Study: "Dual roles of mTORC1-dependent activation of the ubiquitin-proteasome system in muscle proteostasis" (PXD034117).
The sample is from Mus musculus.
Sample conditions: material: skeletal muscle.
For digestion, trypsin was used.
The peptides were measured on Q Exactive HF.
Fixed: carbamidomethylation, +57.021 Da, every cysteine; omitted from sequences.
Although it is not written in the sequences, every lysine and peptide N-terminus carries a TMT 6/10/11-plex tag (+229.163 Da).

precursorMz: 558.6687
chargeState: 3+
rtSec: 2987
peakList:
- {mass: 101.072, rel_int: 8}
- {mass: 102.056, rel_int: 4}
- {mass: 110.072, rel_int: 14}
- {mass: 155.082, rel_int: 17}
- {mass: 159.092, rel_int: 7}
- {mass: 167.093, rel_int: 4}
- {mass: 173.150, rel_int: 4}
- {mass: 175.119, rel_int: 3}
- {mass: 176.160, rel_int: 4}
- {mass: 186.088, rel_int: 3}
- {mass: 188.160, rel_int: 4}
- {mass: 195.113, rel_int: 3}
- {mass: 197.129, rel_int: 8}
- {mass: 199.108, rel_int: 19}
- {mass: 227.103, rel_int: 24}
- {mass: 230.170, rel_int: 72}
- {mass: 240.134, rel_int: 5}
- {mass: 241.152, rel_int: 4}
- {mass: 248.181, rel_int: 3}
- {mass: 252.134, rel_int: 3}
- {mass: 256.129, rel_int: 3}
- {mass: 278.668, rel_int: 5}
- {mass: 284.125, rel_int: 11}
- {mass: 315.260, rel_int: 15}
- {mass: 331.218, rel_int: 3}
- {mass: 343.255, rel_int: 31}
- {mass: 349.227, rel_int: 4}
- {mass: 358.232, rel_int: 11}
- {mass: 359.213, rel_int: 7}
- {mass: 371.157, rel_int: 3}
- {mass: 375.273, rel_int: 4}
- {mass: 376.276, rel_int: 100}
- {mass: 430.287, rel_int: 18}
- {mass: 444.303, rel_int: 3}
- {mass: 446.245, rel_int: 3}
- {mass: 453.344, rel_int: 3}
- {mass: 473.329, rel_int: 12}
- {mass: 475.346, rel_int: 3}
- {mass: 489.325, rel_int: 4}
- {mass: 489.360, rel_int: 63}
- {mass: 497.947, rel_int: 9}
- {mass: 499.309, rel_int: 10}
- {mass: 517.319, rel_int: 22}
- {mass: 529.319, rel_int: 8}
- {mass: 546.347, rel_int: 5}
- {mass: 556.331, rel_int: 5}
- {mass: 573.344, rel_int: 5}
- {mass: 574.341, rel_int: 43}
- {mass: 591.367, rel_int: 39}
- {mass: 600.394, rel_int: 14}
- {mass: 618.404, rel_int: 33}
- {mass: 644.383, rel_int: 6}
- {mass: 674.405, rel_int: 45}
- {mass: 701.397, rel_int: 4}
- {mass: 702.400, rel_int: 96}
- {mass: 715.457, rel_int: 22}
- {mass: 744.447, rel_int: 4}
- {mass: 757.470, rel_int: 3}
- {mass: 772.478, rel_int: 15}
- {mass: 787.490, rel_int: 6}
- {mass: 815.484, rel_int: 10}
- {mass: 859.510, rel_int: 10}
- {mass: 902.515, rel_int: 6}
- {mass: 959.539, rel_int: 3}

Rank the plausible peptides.
* LSSGQISGPEIK	very strong

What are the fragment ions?
mz,ion
101.072,immonium Q
102.056,immonium E
155.082,internal-GP
186.088,internal-GQ
199.108,internal-PE-CO
227.103,internal-PE
230.170,whole tag
284.125,internal-GPE
315.260,a(1)
343.255,b(1)
349.227,y(4)-H2O(2+)
358.232,y(4)(2+)
371.157,internal-SGPE
376.276,y(1)
430.287,b(2)
489.325,a(3)
489.360,y(2)
499.309,b(3)-H2O
517.319,b(3)
546.347,a(4)
556.331,b(4)-H2O
574.341,b(4)
600.394,y(3)-H2O
618.404,y(3)
674.405,a(5)
702.400,b(5)
715.457,y(4)
772.478,y(5)
787.490,a(6)
815.484,b(6)
859.510,y(6)
902.515,b(7)
959.539,b(8)

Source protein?
AHNAK nucleoprotein (Ahnak, E9Q616), residues 5286 to 5297.

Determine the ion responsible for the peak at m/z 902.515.
The peak at m/z 902.515 belongs to b(7), i.e. the first 7 residues (LSSGQIS), charge 1+.